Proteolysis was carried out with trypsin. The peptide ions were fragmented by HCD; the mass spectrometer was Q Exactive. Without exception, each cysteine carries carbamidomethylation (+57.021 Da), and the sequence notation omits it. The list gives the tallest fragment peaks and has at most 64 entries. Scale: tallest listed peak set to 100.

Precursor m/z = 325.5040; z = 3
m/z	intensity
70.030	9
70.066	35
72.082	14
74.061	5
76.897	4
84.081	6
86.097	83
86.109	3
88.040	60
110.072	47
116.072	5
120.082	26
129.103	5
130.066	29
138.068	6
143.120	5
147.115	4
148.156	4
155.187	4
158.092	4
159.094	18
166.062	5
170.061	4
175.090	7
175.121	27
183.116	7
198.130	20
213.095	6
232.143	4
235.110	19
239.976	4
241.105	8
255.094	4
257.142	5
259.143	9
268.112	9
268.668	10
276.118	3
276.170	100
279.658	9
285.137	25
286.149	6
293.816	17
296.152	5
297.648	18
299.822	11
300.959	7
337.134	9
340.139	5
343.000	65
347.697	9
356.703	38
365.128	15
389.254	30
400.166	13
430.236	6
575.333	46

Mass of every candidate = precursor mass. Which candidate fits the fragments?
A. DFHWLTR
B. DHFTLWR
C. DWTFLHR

A = DFHWLTR.

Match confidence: 99%
Peak labels:
  74.061 Imm-T
  86.097 Imm-L/I
  88.040 a1
  110.072 Imm-H
  120.082 Imm-F
  158.092 y1-NH3
  159.094 Imm-W
  175.121 y1
  235.110 a2
  257.142 FH-CO internal
  259.143 y2-NH3
  276.170 y2
  279.658 y4-NH3^2+
  285.137 FH internal
  347.697 y5-H2O^2+
  356.703 y5^2+
  389.254 y3
  400.166 b3
  430.236 y6^2+
  575.333 y4